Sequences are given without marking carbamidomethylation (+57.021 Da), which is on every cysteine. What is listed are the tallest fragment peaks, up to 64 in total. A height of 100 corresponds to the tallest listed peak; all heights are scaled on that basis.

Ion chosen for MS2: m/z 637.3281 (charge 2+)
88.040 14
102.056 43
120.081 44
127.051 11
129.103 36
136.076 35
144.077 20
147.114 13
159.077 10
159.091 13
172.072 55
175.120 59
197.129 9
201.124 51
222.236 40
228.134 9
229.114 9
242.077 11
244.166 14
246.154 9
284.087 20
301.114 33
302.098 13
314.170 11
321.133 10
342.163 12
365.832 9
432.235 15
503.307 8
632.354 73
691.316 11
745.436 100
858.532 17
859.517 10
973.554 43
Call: NGEDILSIWAR, confident
Modified residues: none
Calculated mass: 1272.6463 Da
Matched intensity: 65%
Backbone bonds with an ion: 8 of 10
Species: Sordaria macrospora
Order not shown by the fragments: N1-G2, S7-I8
Explained peaks:
88.040 14 immonium D
102.056 43 immonium E
120.081 44 ?
127.051 11 ?
129.103 36 ?
136.076 35 ?
144.077 20 a2
147.114 13 ?
159.077 10 ?
159.091 13 immonium W
172.072 55 b2
175.120 59 y1
197.129 9 ?
201.124 51 int. LS
222.236 40 ?
228.134 9 ?
229.114 9 ?
242.077 11 ?
244.166 14 ?
246.154 9 y2
284.087 20 b3-17
301.114 33 b3
302.098 13 int. GED
314.170 11 ?
321.133 10 ?
342.163 12 ?
365.832 9 ?
432.235 15 y3
503.307 8 ?
632.354 73 y5
691.316 11 ?
745.436 100 y6
858.532 17 y7
859.517 10 ?
973.554 43 y8

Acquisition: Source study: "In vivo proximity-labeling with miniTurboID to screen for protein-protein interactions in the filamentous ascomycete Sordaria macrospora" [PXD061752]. The sample analysed here came from Sordaria macrospora. Proximity labeling (BioID) with a smaller miniTurboID biotin ligase was tested in the filamentous fungus Sordaria macrospora, using the STRIPAK interactor SCI1 as bait. Strains expressing SCI1-TurboID, SCI1-miniTurboID (complementing a sci1 deletion) or free TurboID (control) were grown in three biological replicates, and biotinylated proteins were enriched and identified by label-free LC-MS. Experimental condition: material: mycelium, biotin affinity-enriched proteins; medium: Biomalt maize medium. Cleavage enzyme: trypsin. What were the spectra measured on? Q Exactive HF. Processing: isotope clusters collapsed and converted to charge 1; other peaks left as measured.